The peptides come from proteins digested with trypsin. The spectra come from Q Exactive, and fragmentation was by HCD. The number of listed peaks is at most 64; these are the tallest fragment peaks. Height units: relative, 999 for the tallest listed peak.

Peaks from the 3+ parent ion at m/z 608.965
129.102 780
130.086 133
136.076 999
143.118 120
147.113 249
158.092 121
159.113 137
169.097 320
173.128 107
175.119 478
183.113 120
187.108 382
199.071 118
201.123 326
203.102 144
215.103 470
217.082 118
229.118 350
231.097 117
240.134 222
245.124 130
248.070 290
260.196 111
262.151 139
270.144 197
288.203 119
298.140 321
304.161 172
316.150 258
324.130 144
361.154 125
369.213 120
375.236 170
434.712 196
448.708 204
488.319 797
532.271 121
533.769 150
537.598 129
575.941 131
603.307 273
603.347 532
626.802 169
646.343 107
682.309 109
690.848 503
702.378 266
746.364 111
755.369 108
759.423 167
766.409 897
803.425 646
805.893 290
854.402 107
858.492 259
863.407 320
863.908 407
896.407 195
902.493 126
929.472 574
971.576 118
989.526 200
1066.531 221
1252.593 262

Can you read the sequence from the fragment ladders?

Charge 3+ and m/z 608.965 put the neutral mass of the precursor at 1823.873 Da.

The y series goes from the C-terminus, and its starting value is water plus a proton (19.018):
y1 175.119: +156.101 = R
y2 262.151: +87.032 = S
y3 375.236: +113.085 = L/I
y4 488.319: +113.083 = L/I
y5 603.347: +115.028 = D
y6 766.409: +163.062 = Y
y7 929.472: +163.063 = Y
y8 1066.531: +137.059 = H
y(n) 1252.593: +186.062 = perhaps W, or A + D, or E + G (order unknown)
Delta (MH+ - last y): 572.29 = a gap, left open

b series, read from the N-terminus, starting from a proton (1.007):
b2 215.103: +214.096 = perhaps D + V (order unknown)
b3 316.150: +101.047 = T
b(n) 896.407: +580.257 = a gap, left open

From b 316.150, y 1252.593 and the neutral mass: 257.14 = perhaps E + K, or R + T (order unknown)

Sequence with mass gaps: (214.096 Da)T(257.14 Da)(186.062 Da)HYYDLLSR. Any L could be I.

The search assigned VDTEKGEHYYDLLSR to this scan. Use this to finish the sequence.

214.096 = VD (calculated 214.095)
257.14 = EK (calculated 257.138)
186.062 = GE (calculated 186.064)
Its calculated mass is 1823.869 Da, and the precursor gives 1823.873.

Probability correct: 99%
Peak labels: 175.119 y1+ | 262.151 y2+ | 375.236 y3+ | 488.319 y4+ | 603.347 y5+ | 766.409 y6+ | 929.472 y7+ | 1066.531 y8+ | 533.769 y8++ | 1252.593 y10+ | 626.802 y10++ | 690.848 y11++ | 755.369 y12++ | 805.893 y13++ | 537.598 y13+++ | 863.407 y14++ | 575.941 y14+++ | 215.103 b2+ | 316.150 b3+ | 896.407 b8+ | 448.708 b8++ | 158.092 y1-NH3+ | 245.124 y2-NH3+ | 746.364 y12-H2O++ | 854.402 y14-H2O++ | 298.140 b3-H2O+ | 187.108 a2+ | 173.128 internal LS-CO | 183.113 internal LS-H2O | 199.071 internal DT-H2O | 201.123 internal LS | 203.102 internal TE-CO | 217.082 internal DT | 229.118 internal DL | 231.097 internal TE | 324.130 internal GEH | 136.076 imm. Y | 863.908 y14++ iso1